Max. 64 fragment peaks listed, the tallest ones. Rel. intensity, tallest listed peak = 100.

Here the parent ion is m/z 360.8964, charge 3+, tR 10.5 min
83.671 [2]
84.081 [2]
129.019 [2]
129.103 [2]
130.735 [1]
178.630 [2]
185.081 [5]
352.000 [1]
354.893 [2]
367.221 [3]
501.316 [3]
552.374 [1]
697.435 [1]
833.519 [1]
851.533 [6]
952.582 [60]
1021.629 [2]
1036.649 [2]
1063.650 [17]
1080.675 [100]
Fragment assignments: y(4) (501.316), y(6) +PV (697.435), b(7) (833.519), y(1)-H2O (129.103), b(3)-NH3 (367.221), prec-H2O+++ (354.893), prec (1080.675), Imm-K-NH3 (84.081)
Match: RRAPVPRTK, probability 90%
Mods: none; Elemental formula: C46H85N19O11; Monoisotopic mass: 1079.6676 Da; Precursor error: -0.2 ppm; Explained intensity: 53%; Protein: RNA exonuclease 4 (REXO4, Q9GZR2); Location: 140-148; Protein's organism: Homo sapiens; Order not shown by the fragments: R1-A3, P4-V5, P6-R7, T8-K9

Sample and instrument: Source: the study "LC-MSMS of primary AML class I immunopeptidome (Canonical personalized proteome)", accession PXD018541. Sample from Homo sapiens. The sample: material: xenograft tumor from NSG mouse; clinical group: acute myeloid leukemia; extract: MHC class I peptides. Take into account that no protease digestion was applied to these peptides. The mass spectrometer used for acquisition was Q Exactive HF.